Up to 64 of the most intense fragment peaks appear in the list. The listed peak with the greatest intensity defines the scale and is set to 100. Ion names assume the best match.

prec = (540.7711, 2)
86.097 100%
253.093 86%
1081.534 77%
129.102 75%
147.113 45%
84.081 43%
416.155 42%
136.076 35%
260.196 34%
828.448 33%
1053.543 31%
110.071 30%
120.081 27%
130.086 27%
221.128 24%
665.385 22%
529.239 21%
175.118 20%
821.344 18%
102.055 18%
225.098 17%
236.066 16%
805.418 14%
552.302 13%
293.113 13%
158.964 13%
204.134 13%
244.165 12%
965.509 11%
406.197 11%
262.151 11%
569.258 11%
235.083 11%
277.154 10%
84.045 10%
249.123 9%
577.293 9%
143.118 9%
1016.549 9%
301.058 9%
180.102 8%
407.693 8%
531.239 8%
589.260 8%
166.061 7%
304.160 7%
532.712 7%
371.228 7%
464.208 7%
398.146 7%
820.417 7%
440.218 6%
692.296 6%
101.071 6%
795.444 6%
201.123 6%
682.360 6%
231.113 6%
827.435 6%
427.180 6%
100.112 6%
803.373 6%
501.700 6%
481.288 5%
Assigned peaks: 147.113 -> y1, 260.196 -> y2, 552.302 -> y4, 665.385 -> y5, 828.448 -> y6, 965.509 -> y7, 253.093 -> b2, 416.155 -> b3, 529.239 -> b4, 692.296 -> b5, 821.344 -> b6, 129.102 -> y1-H2O, 130.086 -> y1-NH3, 371.228 -> y3-H2O, 235.083 -> b2-H2O, 398.146 -> b3-H2O, 225.098 -> a2, 277.154 -> int YI, 293.113 -> int YE, 406.197 -> int IYE, 440.218 -> int YIY, 569.258 -> int YIYE, 84.045 -> imm(E-H2O), 84.081 -> imm(K-NH3), 86.097 -> imm(L/I), 102.055 -> imm(E), 110.071 -> imm(H), 136.076 -> imm(Y)
Top hit: DHYIYEIK
Estimated confidence: 99%
Modified residues: none
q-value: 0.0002
Taxon: Candidatus Nitrosocaldus
Measured neutral mass: 1079.528 Da

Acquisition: Organism: Candidatus Nitrosocaldus cavascurensis. Conditions of this sample: material: cell membrane fraction; medium: freshwater medium with 1 mM ammonium chloride and 1 mM pyruvate; setting: bioreactor batch culture at 68 °C, pH 7.0; extract: n-dodecyl-beta-D-maltoside solubilized membrane proteins, blue-native PAGE gel bands. The peptides result from digestion with trypsin. The peptides were measured on Q Exactive HF. These are deconvoluted peaks, so an ion of higher charge, the precursor included, can appear at its 1+ m/z.